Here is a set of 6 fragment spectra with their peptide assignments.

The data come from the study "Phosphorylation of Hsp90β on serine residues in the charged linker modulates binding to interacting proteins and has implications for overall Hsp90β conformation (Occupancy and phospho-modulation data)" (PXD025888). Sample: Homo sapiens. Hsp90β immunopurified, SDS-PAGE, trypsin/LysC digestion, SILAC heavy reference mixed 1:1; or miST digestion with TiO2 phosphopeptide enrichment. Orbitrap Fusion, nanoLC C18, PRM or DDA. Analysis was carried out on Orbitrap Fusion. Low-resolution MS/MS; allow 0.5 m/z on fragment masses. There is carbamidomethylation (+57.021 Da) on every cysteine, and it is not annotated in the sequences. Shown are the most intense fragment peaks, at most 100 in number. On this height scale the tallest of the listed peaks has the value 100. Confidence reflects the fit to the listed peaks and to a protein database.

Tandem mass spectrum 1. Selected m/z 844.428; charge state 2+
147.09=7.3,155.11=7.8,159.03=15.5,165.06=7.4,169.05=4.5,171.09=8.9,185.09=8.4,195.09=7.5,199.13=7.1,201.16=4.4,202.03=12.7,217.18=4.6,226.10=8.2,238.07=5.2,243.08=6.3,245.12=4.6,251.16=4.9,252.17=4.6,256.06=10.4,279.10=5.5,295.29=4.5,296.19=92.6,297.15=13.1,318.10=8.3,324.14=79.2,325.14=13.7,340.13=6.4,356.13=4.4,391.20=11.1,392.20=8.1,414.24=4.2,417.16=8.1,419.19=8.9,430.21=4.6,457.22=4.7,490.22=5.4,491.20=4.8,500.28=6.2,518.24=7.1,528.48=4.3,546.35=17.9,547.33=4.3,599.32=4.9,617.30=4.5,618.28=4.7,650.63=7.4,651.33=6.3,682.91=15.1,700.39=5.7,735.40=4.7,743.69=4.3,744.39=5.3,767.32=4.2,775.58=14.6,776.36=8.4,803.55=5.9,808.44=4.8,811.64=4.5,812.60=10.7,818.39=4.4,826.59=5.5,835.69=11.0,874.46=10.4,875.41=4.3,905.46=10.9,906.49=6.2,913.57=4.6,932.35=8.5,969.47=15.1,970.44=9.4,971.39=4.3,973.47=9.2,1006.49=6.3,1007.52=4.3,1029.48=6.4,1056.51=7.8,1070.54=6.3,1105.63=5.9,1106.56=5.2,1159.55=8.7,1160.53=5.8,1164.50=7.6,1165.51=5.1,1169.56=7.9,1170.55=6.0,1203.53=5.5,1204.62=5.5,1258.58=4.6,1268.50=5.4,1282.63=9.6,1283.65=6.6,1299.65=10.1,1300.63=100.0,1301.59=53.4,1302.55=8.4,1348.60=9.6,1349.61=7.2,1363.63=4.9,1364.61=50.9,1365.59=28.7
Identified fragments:
- 155.11: y1 +K[Label:13C(6)15N(2)]
- 252.17: y2 +P
- 546.35: y5 +AGR[Label:13C(6)15N(4)]
- 874.46: y8 +VND
- 973.47: y9 +V
- 1364.61: y12 +PFM[Oxidation]
- 682.91: y12^2+
- 324.14: b2 +HW
- 913.57: b7
- 296.19: a2
- 835.69: prec-H2O^2+
- 159.03: imm(W)
- 547.33: y5 isotope
- 875.41: y8 isotope
- 1365.59: y12 isotope
Candidate: HWPFM[Oxidation]VVNDAGR[Label:13C(6)15N(4)]PK[Label:13C(6)15N(2)]
How sure: 99%

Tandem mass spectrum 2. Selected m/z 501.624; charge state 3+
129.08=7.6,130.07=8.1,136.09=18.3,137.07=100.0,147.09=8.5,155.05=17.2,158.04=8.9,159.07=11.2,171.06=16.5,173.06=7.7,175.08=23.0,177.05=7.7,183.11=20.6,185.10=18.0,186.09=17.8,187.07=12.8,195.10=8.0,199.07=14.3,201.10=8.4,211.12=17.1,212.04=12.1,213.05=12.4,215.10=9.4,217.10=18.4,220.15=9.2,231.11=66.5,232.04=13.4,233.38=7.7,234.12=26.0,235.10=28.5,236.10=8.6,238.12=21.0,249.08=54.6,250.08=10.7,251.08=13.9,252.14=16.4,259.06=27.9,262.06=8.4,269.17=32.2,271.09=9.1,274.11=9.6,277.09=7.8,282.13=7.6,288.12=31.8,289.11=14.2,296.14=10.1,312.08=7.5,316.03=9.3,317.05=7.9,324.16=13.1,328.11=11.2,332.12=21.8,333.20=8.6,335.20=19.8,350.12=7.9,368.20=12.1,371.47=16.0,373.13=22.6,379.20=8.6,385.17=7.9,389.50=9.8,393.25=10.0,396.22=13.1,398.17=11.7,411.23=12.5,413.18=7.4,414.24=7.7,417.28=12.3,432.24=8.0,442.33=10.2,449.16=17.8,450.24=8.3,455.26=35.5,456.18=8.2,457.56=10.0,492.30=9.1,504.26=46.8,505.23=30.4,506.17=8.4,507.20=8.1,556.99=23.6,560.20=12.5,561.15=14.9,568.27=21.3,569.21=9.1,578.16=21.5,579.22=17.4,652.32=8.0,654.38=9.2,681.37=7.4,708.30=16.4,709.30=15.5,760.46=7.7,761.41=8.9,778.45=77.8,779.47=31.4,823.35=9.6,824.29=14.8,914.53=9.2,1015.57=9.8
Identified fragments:
- 155.05: y1 +K[Label:13C(6)15N(2)]
- 269.17: y2 +N
- 368.20: y3 +V
- 455.26: y4 +S
- 681.37: y6 +LL
- 778.45: y7 +P
- 914.53: y8 +K[Label:13C(6)15N(2)]
- 1015.57: y9 +T
- 556.99: y10^2+ +P
- 277.09: b2 +EF
- 137.07: y1-H2O
- 350.12: y3-H2O
- 760.46: y7-H2O
- 259.06: b2-H2O
- 373.13: b3-H2O
- 249.08: a2
- 568.27: y5 or b10^2+
- 456.18: y4 isotope
- 779.47: y7 isotope
Candidate: EFNPTK[Label:13C(6)15N(2)]PLLSVNK[Label:13C(6)15N(2)]
How sure: 99%

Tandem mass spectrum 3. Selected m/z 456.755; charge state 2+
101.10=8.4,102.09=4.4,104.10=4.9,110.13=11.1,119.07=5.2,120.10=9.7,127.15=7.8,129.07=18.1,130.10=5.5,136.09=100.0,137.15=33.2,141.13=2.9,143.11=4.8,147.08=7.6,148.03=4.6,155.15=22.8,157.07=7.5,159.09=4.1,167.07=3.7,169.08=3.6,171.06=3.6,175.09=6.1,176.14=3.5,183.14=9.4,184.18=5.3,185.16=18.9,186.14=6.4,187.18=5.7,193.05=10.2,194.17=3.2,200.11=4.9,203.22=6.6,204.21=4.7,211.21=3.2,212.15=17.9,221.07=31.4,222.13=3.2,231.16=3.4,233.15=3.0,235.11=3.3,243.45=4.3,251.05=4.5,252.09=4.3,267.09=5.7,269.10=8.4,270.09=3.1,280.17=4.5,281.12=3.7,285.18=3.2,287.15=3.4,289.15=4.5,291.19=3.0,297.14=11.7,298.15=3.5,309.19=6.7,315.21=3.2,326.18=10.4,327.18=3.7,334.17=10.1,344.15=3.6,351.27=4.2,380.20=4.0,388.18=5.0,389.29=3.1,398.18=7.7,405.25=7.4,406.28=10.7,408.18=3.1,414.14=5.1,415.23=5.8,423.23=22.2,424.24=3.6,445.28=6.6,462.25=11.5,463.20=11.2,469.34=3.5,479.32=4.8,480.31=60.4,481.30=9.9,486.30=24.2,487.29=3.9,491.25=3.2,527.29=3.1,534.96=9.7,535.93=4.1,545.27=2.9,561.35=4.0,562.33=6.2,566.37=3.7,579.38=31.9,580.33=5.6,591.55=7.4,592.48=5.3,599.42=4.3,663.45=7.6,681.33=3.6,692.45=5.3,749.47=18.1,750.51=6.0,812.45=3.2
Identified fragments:
- 155.15: y1 +K[Label:13C(6)15N(2)]
- 212.15: y2 +G
- 326.18: y3 +N
- 423.23: y4 +P
- 480.31: y5 +G
- 579.38: y6 +V
- 692.45: y7 +L
- 749.47: y8 +G
- 221.07: b2 +YG
- 334.17: b3 +L
- 309.19: y3-NH3
- 406.28: y4-NH3
- 562.33: y6-NH3
- 415.23: b4-H2O
- 193.05: a2
- 462.25: a5 or y5-H2O
- 424.24: y4 isotope
- 481.30: y5 isotope
- 580.33: y6 isotope
- 750.51: y8 isotope
Candidate: YGLVGPNGK[Label:13C(6)15N(2)]
How sure: 99%

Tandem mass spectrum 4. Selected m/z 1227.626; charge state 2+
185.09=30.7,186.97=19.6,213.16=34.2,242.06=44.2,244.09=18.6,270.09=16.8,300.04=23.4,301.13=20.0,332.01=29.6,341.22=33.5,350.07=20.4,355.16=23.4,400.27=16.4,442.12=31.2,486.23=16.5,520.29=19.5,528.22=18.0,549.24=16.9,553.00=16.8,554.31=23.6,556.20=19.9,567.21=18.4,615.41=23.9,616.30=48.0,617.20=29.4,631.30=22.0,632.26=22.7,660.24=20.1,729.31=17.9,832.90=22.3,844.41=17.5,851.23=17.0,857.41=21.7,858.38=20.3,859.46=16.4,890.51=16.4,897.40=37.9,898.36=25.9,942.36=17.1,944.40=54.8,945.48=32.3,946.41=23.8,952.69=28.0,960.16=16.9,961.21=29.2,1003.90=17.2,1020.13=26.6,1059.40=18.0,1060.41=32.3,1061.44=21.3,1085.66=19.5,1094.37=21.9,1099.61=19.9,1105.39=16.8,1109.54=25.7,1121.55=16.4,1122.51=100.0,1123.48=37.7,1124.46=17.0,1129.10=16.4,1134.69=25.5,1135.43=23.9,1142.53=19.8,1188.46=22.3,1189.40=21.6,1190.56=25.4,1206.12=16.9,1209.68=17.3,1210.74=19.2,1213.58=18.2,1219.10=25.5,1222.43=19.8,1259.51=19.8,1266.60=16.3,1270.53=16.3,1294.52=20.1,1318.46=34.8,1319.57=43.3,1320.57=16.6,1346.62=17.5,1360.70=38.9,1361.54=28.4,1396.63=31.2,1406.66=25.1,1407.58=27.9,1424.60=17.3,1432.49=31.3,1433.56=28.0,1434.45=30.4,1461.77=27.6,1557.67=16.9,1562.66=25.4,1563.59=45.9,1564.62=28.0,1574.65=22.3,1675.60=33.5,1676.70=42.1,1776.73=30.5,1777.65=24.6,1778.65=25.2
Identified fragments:
- 355.16: y3 +SLK[Label:13C(6)15N(2)]
- 554.31: y5 +QA
- 897.40: y8 +PMD
- 1122.51: y10 +PQ
- 1259.51: y11 +H
- 1360.70: y12 +T
- 1461.77: y13 +T
- 1574.65: y14 +L
- 844.41: y15^2+ +L
- 960.16: y18^2+ +GSS
- 1134.69: y21^2+ +YVS
- 186.97: b2 +VS
- 350.07: b3 +Y
- 1557.67: b15
- 332.01: b3-H2O
- 1094.37: b11 or b21^2+
- 898.36: y8 isotope
- 1123.48: y10 isotope
- 1361.54: y12 isotope
Candidate: VSYVSGSSLLTTHPQPMDQASLK[Label:13C(6)15N(2)]
How sure: 99%

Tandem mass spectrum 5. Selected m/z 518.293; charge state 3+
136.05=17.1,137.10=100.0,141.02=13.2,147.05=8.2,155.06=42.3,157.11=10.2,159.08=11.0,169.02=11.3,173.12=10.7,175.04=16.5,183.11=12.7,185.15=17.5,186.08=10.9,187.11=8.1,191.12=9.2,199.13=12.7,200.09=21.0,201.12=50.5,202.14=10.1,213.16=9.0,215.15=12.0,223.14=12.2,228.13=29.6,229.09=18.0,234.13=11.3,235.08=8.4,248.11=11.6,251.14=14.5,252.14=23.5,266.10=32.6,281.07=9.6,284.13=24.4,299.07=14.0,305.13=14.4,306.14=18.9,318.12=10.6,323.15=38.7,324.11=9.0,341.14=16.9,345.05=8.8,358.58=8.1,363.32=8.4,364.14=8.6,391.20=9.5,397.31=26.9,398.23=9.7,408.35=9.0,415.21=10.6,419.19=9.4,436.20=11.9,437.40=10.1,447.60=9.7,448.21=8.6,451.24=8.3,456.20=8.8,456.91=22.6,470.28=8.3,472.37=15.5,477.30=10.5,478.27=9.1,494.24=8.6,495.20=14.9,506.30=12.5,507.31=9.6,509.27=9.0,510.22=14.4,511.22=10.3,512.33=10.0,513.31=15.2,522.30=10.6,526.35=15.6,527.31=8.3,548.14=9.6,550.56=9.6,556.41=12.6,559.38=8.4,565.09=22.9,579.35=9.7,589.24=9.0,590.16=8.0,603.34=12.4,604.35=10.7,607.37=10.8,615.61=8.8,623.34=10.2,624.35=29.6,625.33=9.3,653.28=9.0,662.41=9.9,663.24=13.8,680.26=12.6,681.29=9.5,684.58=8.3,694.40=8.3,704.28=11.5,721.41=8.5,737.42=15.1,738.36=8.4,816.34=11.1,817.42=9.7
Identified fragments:
- 155.06: y1 +K[Label:13C(6)15N(2)]
- 284.13: y2 +E
- 397.31: y3 +I
- 510.22: y4 +I
- 624.35: y5 +N
- 737.42: y6 +I
- 559.38: y9^2+ +EDK[Label:13C(6)15N(2)]
- 684.58: y11^2+ +HL
- 323.15: b3 +ANH
- 436.20: b4 +L
- 680.26: b6 +ED
- 816.34: b7 +K[Label:13C(6)15N(2)]
- 522.30: b9^2+ +IN
- 137.10: y1-H2O
- 266.10: y2-H2O
- 169.02: b2-NH3
- 419.19: b4-NH3
- 398.23: y3 isotope
- 625.33: y5 isotope
- 738.36: y6 isotope
Candidate: ANHLEDK[Label:13C(6)15N(2)]INIIEK[Label:13C(6)15N(2)]
How sure: 99%

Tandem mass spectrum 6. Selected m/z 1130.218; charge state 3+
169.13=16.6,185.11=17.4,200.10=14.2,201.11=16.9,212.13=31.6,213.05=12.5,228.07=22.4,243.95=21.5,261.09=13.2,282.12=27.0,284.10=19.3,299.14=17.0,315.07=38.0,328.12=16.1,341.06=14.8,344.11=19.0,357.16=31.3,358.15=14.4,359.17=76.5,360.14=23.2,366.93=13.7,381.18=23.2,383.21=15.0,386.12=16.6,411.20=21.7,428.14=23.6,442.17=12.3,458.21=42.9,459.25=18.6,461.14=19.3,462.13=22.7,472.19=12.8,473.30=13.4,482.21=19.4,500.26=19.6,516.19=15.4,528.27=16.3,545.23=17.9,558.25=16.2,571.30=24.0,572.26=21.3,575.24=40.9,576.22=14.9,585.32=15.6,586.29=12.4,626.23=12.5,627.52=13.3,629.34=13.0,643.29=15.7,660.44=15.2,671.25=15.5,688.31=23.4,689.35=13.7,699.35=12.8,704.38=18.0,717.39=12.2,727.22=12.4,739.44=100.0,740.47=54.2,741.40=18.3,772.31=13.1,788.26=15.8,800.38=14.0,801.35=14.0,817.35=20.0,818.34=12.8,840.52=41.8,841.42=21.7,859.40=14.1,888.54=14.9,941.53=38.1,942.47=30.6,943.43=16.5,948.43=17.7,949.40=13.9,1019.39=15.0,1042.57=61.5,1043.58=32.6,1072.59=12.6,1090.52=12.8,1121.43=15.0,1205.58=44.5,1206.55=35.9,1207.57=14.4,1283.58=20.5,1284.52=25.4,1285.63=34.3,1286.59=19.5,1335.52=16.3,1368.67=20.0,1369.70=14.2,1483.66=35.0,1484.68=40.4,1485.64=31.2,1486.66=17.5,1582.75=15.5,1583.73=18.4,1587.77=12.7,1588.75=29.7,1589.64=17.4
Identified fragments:
- 212.13: y2 +GK[Label:13C(6)15N(2)]
- 359.17: y3 +F
- 458.21: y4 +V
- 571.30: y5 +L
- 739.44: y7 +PA
- 840.52: y8 +T
- 941.53: y9 +T
- 1042.57: y10 +T
- 1205.58: y11 +Y
- 1368.67: y12 +Y
- 1483.66: y13 +D
- 1582.75: y14 +V
- 228.07: b2 +IN
- 357.16: b3 +E
- 428.14: b4 +A
- 575.24: b5 +F
- 688.31: b6 +I
- 817.35: b7 +E
- 948.43: b8 +M
- 1019.39: b9 +A
- 558.25: b5-NH3
- 800.38: b7-NH3
- 859.40: b16-H2O^2+
- 200.10: a2
- 360.14: y3 isotope
- 576.22: b5 isotope
- 689.35: b6 isotope
- 740.47: y7 isotope
- 818.34: b7 isotope
- 841.42: y8 isotope
- 1043.58: y10 isotope
- 1206.55: y11 isotope
- 1369.70: y12 isotope
- 1484.68: y13 isotope
- 1583.73: y14 isotope
Candidate: INEAFIEMATTEDAQAAVDYYTTTPALVFGK[Label:13C(6)15N(2)]
How sure: 99%